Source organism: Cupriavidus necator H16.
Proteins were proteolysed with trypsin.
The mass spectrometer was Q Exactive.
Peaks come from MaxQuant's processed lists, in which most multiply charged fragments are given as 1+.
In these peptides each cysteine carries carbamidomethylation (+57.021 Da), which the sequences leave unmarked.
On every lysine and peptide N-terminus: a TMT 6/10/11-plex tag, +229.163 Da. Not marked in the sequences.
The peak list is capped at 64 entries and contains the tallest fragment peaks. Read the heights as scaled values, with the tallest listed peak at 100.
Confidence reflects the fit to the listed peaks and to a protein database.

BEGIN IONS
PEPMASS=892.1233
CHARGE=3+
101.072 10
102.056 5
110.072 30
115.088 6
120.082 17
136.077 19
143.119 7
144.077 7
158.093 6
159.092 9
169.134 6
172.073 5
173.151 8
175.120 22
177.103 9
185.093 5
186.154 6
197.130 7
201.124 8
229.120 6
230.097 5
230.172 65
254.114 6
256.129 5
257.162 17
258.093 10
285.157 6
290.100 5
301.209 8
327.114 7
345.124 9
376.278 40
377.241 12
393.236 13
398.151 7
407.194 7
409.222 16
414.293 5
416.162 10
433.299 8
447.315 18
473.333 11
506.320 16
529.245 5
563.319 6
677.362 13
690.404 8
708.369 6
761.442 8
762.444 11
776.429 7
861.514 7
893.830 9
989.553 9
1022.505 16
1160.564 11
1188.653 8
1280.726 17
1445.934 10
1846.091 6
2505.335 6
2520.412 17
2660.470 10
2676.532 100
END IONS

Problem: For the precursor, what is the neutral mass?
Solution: Subtract 1.00728 from the m/z and multiply the result by 3: 2673.348 Da.

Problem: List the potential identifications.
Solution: YLPSAVEQAAQQHWQAIDAYR 99%

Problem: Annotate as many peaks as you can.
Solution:
101.07  immonium Q
102.06  immonium E
110.07  immonium H
136.08  immonium Y
158.09  y1-NH3
159.09  immonium W
175.12  y1
230.17  intact tag
254.11  y4-NH3(2+)
256.13  internal-PSA
393.24  b1
409.22  y3
506.32  b2
690.40  b4
708.37  y6
761.44  b5
989.55  b7
1022.51  y8
1188.65  b9